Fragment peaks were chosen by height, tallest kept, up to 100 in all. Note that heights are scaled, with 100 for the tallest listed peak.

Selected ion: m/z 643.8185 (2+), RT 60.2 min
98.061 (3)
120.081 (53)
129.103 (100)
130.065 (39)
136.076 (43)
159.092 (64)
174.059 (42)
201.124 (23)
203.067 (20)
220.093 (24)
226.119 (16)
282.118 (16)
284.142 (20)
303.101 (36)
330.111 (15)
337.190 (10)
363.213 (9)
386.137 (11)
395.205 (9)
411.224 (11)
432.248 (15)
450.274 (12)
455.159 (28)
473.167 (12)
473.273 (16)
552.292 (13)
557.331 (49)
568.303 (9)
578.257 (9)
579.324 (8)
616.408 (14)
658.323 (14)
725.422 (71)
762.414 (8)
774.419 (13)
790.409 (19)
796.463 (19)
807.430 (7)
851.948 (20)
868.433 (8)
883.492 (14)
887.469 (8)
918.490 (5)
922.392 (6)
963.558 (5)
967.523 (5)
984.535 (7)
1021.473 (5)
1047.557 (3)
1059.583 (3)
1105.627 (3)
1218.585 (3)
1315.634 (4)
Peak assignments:
ion	m/z
y1-H2O	129.10
b1	174.06
b2	303.10
internal APAP	337.19
y7++	363.21
b3-H2O	386.14
internal PALE	411.22
internal PAPAL	450.27
b4-H2O	473.17
y5	557.33
y7	725.42
y8	796.46
y9	883.49
y10-NH3	967.52
y10	984.54
Rank 1: (ac)-METSAPAPALEK (99%)
Mods: acetylation on the N-terminus; Formula: C55H91N13O20S; Theoretical neutral mass: 1285.6224 Da; Backbone bonds with an ion: 6 of 11; From protein: Zinc finger protein GLI2 (Gli2, Q0VGT2); Protein positions: 1-12; Observed mass: 1285.622 Da
Likely also present: GSHLPEADDVINSQSLMTLKPTSK (4+), giving b3 282.12, b4 395.21, y4 432.25, b9 922.39, y10 1105.63

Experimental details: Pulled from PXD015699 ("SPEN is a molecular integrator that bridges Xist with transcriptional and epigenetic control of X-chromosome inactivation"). organism=Mus musculus. Conditions of this sample: material: nuclear extract; extract: GFP-trap immunoprecipitate. The proteins were cleaved with trypsin. MS instrument: Q Exactive HF-X | fragmentation: HCD.